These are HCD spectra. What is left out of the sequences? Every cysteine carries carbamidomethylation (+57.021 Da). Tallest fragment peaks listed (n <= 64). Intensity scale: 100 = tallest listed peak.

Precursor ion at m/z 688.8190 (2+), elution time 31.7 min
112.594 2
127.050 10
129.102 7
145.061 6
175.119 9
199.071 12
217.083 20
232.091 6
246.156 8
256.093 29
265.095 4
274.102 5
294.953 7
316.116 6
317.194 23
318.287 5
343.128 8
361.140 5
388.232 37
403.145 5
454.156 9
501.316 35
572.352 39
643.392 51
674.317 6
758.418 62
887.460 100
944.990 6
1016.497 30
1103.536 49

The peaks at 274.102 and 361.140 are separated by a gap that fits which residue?
The gap equals 87.038 and corresponds to serine (S), which has a residue mass of 87.032.

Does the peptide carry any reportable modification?
Negative.

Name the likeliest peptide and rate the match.
GSESEEDAALAAAR
Confidence: confident

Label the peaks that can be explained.
- y9+, 887.460
- y8+, 758.418
- y7+, 643.392
- y11+, 1103.536
- y6+, 572.352
- y4+, 388.232
- y5+, 501.316
- y10+, 1016.497
- b3-H2O+, 256.093
- y3+, 317.194
- int SE, 217.083
- int SE-H2O, 199.071
- b2-H2O+, 127.050
- y1+, 175.119
- y2+, 246.156
- b4-H2O+, 343.128
- int EDA, 316.116
- b2+, 145.061
- b3+, 274.102
- b4+, 361.140

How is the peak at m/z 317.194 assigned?
The peak at m/z 317.194 is y3+: the last 3 residues (AAR), charge 1+.

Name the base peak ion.
m/z 887.460 is identified as y9+, representing the last 9 residues (EDAALAAAR), charge 1+.